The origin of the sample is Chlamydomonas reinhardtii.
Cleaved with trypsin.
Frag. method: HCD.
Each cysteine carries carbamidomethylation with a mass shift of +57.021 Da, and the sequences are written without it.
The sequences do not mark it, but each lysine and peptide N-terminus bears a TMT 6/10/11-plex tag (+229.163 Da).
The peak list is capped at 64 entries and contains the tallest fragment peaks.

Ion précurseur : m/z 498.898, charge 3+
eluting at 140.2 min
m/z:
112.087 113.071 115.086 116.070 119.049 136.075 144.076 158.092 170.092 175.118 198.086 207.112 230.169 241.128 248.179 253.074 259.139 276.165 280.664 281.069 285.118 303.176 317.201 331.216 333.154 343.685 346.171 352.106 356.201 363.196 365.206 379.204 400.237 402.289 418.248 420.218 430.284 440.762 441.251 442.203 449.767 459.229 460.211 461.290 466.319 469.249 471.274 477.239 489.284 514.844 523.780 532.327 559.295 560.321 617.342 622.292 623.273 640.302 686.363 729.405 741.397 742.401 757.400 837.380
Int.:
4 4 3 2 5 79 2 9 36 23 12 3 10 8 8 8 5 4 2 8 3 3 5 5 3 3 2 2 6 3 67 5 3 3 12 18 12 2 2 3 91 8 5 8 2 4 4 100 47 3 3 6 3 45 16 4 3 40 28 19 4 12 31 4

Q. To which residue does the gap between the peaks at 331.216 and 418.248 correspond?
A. The match is serine (S): gap 87.032, residue mass 87.032.

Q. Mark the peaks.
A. y5 = 477.239; imm. Y = 136.075; b3 = 489.284; b4 = 560.321; y6 = 640.302; b7-H3PO4 = 757.400; b6-H3PO4 = 686.363; y1 = 175.118; y4 = 420.218; b5 = 617.342; b2 = 418.248; whole tag = 230.169; y1-NH3 = 158.092; a3 = 461.290; y5-H2O = 459.229; a4 = 532.327; b1 = 331.216; y5-NH3 = 460.211; y2-NH3 = 259.139; imm. R-NH3 = 112.087; b3-H2O = 471.274; y6-H2O = 622.292; y2 = 276.165; y6-NH3 = 623.273; b2-H2O = 400.237; y3 = 363.196; y3-NH3 = 346.171

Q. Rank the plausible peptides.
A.
  TSAAGS(ph)AYGGSTR (secure)

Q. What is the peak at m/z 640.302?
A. That's y6 at m/z 640.302, in other words the last 6 residues (YGGSTR), charge 1+.